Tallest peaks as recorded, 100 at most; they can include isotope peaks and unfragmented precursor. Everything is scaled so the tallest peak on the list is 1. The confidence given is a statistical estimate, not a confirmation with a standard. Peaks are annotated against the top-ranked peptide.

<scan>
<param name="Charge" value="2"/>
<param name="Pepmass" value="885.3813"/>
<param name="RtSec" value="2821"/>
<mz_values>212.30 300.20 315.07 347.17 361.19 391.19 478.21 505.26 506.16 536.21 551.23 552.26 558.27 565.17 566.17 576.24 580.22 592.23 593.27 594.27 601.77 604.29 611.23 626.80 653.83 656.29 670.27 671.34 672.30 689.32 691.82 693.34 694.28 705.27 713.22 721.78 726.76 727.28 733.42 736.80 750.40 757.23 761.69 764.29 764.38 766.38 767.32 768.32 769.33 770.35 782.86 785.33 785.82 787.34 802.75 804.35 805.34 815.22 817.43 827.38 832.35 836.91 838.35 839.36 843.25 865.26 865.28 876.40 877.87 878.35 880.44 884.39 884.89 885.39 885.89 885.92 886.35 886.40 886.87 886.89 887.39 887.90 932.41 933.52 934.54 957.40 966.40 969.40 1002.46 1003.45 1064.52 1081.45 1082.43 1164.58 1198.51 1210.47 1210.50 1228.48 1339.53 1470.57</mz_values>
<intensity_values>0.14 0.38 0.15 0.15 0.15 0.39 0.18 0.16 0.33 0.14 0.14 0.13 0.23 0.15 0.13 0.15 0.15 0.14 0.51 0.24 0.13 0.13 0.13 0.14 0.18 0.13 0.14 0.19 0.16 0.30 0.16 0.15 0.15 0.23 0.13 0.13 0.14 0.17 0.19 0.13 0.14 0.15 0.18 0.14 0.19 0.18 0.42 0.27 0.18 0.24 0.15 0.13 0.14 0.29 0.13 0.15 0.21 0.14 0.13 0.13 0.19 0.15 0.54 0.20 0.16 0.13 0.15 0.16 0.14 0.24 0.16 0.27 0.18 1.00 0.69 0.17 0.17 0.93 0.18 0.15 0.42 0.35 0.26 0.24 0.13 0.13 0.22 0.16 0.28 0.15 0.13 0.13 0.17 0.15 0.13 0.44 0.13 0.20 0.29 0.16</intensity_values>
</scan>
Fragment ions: 300.20 -> b3; 391.19 -> y3; 576.24 -> y5-NH3; 593.27 -> y5; 594.27 -> y5 isotope; 670.27 -> y11^2+; 689.32 -> b6; 727.28 -> y12-NH3^2+; 767.32 -> y6; 785.33 -> y13^2+; 785.82 -> y13^2+ isotope; 804.35 -> b7; 838.35 -> y7; 839.36 -> y7 isotope; 932.41 -> b8; 1081.45 -> y9; 1210.47 -> y10; 1339.53 -> y11; 1470.57 -> y12
Assignment: LSVMEEDQAC(pam)AMESR
Conf.: firm, 99%
Also possible: none found
Mods: propionamide on C10; Elemental formula: C69H116N20O28S3; Calculated mass: 1768.7430 Da; Precursor mass error: +2.8 ppm; Cleavages seen: 10 of 14; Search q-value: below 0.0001; From protein: ATP-binding cassette sub-family A member 2 (ABCA2, Q9BZC7); Residues: 957-971; Protein's organism: Homo sapiens; Observed mass: 1768.748 Da; Order not fixed by the main ion series: L1-S2, A11-M12, E13-R15

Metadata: Species sampled: Homo sapiens. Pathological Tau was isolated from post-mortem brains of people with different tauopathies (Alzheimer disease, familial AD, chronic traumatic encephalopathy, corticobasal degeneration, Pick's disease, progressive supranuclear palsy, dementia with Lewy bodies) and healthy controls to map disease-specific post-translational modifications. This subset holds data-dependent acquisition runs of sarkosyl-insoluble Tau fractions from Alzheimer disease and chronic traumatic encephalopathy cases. Experimental condition: material: cerebral cortex; clinical group: Alzheimer disease; extract: sarkosyl-insoluble fraction. Digested with trypsin. Measurements were performed with timsTOF Pro as the instrument.